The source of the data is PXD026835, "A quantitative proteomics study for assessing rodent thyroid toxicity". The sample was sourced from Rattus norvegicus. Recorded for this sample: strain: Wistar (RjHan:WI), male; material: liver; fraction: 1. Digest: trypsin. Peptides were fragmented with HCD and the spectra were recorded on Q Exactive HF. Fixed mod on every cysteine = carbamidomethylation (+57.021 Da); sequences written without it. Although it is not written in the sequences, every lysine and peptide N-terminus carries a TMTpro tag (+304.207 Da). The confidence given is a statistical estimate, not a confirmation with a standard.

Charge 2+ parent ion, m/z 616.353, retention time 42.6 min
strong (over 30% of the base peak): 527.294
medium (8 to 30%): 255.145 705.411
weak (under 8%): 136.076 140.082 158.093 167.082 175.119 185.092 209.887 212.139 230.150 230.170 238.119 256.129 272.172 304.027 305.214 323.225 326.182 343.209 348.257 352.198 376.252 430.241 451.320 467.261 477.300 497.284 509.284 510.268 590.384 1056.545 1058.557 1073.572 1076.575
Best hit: ATLDPSAPR, probability 99%
PTMs: only the fixed ones; Theoretical neutral mass: 1230.6893 Da; Bond coverage: 8 of 8; Precursor neutral mass: 1230.691 Da; Stretches of unproven order: none
Assigned peaks: {"158.093": "y1-NH3", "167.082": "int(PS-H2O)", "175.119": "y1", "185.092": "int(PS)", "238.119": "int(PSA-H2O)", "255.145": "y2-NH3", "256.129": "int(PSA)", "272.172": "y2", "305.214": "tag ion", "326.182": "y3-NH3", "343.209": "y3", "348.257": "a1", "376.252": "b1", "430.241": "y4", "477.300": "b2", "509.284": "y5-H2O", "510.268": "y5-NH3", "527.294": "y5", "590.384": "b3", "705.411": "b4"}